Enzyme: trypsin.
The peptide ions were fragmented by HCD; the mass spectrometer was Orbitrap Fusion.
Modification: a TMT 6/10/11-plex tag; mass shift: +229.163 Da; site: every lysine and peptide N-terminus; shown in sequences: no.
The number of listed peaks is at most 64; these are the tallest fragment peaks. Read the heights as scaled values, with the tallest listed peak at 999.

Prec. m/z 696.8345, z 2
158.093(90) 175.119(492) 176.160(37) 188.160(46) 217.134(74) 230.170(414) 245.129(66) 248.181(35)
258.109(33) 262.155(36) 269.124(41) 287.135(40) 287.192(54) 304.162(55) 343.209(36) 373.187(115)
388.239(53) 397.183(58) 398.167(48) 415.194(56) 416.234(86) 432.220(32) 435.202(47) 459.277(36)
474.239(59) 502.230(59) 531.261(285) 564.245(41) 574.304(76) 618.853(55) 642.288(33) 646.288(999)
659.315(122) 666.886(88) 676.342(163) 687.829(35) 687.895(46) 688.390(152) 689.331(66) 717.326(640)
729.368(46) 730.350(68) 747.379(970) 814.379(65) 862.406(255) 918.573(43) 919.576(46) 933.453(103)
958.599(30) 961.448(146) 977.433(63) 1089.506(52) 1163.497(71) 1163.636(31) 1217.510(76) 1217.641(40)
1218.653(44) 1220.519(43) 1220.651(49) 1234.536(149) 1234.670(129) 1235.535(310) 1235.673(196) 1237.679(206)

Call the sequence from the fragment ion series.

Since the precursor at m/z 696.8345 has charge 2+, its neutral mass is 1391.654 Da.

The y series goes from the C-terminus, and its starting value is water plus a proton (19.018):
y1 175.119: +156.101 = R
y2 304.162: +129.043 = E
y3 432.220: +128.058 = Q
y5 676.342: +244.122 = a gap, perhaps F + P, or L/I + M
y6 747.379: +71.037 = A
y7 862.406: +115.027 = D
y8 977.433: +115.027 = D
Last y ion to whole peptide (MH+): 415.23 = a gap, perhaps W, or A + D, or E + G, after taking off the terminal +229.16

b series, read from the N-terminus, beginning at a proton (1.007):
b1 287.192: +286.185 = G with the terminal +229.16
b2 416.234: +129.042 = E
b3 531.261: +115.027 = D
b4 646.288: +115.027 = D
b5 717.326: +71.038 = A
b6 814.379: +97.053 = P
b7 961.448: +147.069 = F
b8 1089.506: +128.058 = Q
End of the b ladder to MH+ - H2O: 285.15 = a gap, perhaps E + R, or V + W

We match the spectrum to GEDDAPFQER, calculated mass 1391.652 Da.

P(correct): 0.99
Assigned peaks: y1 (175.12), y2 (304.16), y3 (432.22), y5 (676.34), y6 (747.38), y7 (862.41), y8 (977.43), b1 (287.19), b2 (416.23), b3 (531.26), b4 (646.29), b5 (717.33), b6 (814.38), b7 (961.45), b8 (1089.51), y1-NH3 (158.09), y2-NH3 (287.14), y3-NH3 (415.19), y5-NH3 (659.32), y6-H2O (729.37), y6-NH3 (730.35), a2 (388.24), a5 (689.33), a7 (933.45), p-H2O 2+ (687.83), internal-PF-CO (217.13), internal-PF (245.13), internal-QE (258.11), internal-PFQ (373.19), internal-PFQE (502.23), whole tag (230.17)